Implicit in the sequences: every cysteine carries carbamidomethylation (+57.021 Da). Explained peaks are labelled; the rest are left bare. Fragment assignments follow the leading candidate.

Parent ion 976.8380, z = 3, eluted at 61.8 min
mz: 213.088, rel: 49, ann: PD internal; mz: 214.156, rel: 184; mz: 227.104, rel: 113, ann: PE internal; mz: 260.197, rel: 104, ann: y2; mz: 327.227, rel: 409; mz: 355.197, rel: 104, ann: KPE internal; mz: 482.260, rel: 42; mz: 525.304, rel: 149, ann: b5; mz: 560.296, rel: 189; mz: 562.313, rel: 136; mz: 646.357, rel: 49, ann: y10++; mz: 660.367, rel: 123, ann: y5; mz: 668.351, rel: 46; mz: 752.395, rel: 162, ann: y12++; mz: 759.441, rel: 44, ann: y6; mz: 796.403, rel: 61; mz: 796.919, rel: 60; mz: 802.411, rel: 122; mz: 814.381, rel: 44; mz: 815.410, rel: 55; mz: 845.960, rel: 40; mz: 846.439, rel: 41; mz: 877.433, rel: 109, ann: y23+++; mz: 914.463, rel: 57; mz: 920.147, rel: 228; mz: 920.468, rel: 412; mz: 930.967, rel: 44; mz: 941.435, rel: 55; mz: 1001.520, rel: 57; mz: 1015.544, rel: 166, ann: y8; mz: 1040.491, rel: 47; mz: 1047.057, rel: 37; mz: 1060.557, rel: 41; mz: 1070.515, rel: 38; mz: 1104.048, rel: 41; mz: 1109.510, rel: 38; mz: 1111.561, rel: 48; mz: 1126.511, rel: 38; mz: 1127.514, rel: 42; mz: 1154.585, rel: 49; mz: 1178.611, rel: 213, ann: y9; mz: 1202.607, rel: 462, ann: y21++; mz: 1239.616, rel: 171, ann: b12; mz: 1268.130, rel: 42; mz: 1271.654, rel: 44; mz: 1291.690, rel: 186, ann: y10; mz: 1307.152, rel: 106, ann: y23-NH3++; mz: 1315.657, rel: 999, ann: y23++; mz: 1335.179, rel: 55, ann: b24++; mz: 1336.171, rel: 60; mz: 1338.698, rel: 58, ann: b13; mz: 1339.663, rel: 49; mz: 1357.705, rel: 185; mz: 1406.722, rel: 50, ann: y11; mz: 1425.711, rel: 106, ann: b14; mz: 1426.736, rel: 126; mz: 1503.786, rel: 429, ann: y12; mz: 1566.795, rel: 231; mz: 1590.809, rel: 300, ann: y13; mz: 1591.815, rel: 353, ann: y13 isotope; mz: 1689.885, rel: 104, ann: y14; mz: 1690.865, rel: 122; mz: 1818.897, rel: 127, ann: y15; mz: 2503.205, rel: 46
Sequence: AVKPEPTNSSVEVSPDIYQQVRDELK
Probability correct: 99%
Modifications: none
Molecular formula: C127H206N34O45
Monoisotopic mass: 2927.4876 Da
Error: +1.5 ppm
Source protein: DNA-binding protein SATB2 (SATB2, Q9UPW6)
Order taken from the database: A1-K3, P4-E5, P6-V11, R22-E24, L25-K26

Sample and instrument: The biological material was derived from Homo sapiens. The sample: strain: U2OS; treatment: untreated; time: 0 h; extract: His10-SUMO-2 conjugate purification (denaturing). Protease for the digest: trypsin. Ion dissociation was performed by HCD.